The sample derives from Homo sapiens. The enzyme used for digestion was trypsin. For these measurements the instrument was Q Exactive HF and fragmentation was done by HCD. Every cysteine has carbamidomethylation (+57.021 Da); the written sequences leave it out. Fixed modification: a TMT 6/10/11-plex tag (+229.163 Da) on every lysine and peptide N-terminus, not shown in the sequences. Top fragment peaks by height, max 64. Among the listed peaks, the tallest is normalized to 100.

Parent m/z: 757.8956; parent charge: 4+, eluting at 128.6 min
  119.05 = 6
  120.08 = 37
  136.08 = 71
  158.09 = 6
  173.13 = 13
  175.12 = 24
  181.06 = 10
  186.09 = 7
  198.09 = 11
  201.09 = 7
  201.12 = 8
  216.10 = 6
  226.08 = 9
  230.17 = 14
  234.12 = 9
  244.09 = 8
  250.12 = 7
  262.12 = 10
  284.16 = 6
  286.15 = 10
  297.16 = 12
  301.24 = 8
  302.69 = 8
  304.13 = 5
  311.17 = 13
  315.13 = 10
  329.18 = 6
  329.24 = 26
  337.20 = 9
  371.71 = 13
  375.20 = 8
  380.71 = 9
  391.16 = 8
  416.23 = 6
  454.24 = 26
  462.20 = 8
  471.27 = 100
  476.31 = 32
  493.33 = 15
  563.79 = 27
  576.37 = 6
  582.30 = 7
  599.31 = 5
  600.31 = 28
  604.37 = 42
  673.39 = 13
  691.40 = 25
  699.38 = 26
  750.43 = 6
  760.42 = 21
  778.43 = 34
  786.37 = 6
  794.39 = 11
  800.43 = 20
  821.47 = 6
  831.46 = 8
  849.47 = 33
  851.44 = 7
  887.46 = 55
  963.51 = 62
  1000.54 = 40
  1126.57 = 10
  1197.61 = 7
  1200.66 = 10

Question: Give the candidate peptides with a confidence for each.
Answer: VFQSSANYAENFIQSIISTVEPAQR
Estimated confidence: near certain, 99%

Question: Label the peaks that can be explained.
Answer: 175.12 [y1+], 471.27 [y4+], 600.31 [y5+], 699.38 [y6+], 800.43 [y7+], 887.46 [y8+], 1000.54 [y9+], 1200.66 [y11+], 329.24 [b1+], 476.31 [b2+], 604.37 [b3+], 691.40 [b4+], 778.43 [b5+], 849.47 [b6+], 963.51 [b7+], 1126.57 [b8+], 1197.61 [b9+], 158.09 [y1-NH3+], 286.15 [y2-NH3+], 454.24 [y4-NH3+], 582.30 [y5-H2O+], 673.39 [b4-H2O+], 760.42 [b5-H2O+], 831.46 [b6-H2O+], 301.24 [a1+], 576.37 [a3+], 750.43 [a5+], 821.47 [a6+], 173.13 [int(SI-CO)], 186.09 [int(AN)], 198.09 [int(QS-H2O)], 201.09 [int(AE)], 201.12 [int(SI)], 216.10 [int(QS)], 226.08 [int(EN-H2O)], 234.12 [int(NF-CO)], 244.09 [int(EN)], 262.12 [int(NF)], 297.16 [int(PAQ)], 311.17 [int(IQS-H2O)], 315.13 [int(AEN)], 329.18 [int(IQS)], 375.20 [int(NFI)], 391.16 [int(ENF)], 462.20 [int(AENF)], 120.08 [F immonium], 136.08 [Y immonium], 230.17 [intact tag]

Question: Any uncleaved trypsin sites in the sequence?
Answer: Zero.